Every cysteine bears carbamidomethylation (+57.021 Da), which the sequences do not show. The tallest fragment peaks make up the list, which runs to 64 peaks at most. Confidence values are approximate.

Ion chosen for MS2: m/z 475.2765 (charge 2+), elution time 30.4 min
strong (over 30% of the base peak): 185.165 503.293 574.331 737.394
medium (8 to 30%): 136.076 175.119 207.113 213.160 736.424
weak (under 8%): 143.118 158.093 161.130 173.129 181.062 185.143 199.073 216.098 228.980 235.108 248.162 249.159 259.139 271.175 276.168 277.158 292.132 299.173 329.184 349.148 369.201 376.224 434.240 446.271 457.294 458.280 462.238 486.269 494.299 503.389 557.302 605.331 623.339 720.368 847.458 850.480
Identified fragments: y1 +R (175.119), y2 +T (276.168), y4 +GI (446.271), y5 +G (503.293), y6 +A (574.331), y7 +Y (737.394), y7^2 (369.201), y8 +I (850.480), b2 +VI (213.160), b3 +Y (376.224), y1-NH3 (158.093), y2-NH3 (259.139), y6-NH3 (557.302), y7-NH3 (720.368), b5-H2O (486.269), a2 (185.165), int YA-CO (207.113), int YA (235.108), int AGGI (299.173), int GGIT (329.184), int YAGG (349.148), Imm-Y (136.076)
Peptide call: VIYAGGITR
Match confidence: very strong
Next best: none found
Modifications: none
Intensity explained: 86%
Bonds covered: 7 of 8
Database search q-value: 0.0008
Precursor neutral mass: 948.538 Da

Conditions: Experimental condition: organism: Metallosphaera javensis; material: whole cells; treatment: none (host monoculture). Digestion enzyme: trypsin. Recorded with HCD fragmentation (instrument: Orbitrap Exploris 480).